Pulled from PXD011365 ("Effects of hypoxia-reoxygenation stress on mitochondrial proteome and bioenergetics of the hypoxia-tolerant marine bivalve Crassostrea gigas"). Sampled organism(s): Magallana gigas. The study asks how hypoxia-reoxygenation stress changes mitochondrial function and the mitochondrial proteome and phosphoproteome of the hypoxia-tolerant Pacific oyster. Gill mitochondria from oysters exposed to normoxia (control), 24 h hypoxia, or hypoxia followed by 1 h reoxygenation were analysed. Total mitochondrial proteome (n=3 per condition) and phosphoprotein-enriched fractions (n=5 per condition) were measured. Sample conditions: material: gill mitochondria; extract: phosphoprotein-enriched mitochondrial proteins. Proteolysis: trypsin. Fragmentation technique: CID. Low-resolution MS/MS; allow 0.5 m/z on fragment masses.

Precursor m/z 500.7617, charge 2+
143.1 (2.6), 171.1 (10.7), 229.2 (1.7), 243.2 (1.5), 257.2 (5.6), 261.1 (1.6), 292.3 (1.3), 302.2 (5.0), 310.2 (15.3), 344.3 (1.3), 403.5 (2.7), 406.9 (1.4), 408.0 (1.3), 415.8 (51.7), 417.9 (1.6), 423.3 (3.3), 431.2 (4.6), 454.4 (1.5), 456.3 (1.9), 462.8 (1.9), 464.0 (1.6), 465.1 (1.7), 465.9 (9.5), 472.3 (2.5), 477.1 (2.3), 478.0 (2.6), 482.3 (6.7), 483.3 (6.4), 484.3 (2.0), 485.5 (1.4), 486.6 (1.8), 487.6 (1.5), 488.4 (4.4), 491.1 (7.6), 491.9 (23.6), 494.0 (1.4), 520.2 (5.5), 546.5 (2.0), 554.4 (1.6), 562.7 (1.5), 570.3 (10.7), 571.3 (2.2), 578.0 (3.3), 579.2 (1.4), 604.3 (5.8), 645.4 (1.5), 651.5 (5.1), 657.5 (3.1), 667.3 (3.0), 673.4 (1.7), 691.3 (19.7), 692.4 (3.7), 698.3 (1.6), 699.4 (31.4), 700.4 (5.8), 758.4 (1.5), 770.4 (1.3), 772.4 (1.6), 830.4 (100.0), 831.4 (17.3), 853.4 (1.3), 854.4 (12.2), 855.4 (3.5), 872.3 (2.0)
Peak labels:
* 310.2 = y2 +YK
* 423.3 = y3 +L
* 570.3 = y4 +F
* 699.4 = y5 +E
* 830.4 = y6 +M
* 415.8 = y6^2
* 472.3 = y7^2 +L
* 171.1 = b2 +GL
* 302.2 = b3 +M
* 431.2 = b4 +E
* 691.3 = b6 +FL
* 854.4 = b7 +Y
* 143.1 = a2
* 491.9 = precursor-H2O^2
* 571.3 = y4 isotope
* 692.4 = b6 isotope
* 700.4 = y5 isotope
* 831.4 = y6 isotope
* 855.4 = b7 isotope
Best hit: GLMEFLYK (very high)
Modified residues: none
Precursor error: -1.1 ppm
Share of listed intensity explained: 73%